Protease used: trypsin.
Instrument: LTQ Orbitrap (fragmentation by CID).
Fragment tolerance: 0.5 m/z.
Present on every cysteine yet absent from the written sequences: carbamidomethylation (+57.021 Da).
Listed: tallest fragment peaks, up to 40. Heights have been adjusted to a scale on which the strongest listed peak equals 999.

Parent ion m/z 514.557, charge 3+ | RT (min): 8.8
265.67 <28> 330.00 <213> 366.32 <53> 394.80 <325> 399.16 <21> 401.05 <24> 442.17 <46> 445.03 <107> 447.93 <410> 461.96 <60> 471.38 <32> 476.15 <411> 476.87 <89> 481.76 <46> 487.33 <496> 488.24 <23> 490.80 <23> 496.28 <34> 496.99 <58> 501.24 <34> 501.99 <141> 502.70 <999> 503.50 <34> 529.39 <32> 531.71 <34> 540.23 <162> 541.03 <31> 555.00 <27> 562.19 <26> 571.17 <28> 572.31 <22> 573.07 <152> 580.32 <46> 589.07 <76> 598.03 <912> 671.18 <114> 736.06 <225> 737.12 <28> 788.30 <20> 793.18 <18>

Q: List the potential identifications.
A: EAM(ox)DQYGSDKPER 0.99

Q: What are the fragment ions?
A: y4 at 529.39 | y6(2+) +SD at 366.32 | y7 +G at 788.30 | y7(2+) at 394.80 | y8(2+) +Y at 476.15 | y9(2+) +Q at 540.23 | y10(2+) +D at 598.03 | y11(2+) +M(ox) at 671.18 | y11(3+) at 447.93 | b3-H2O at 330.00 | b4-H2O at 445.03 | b5-H2O at 573.07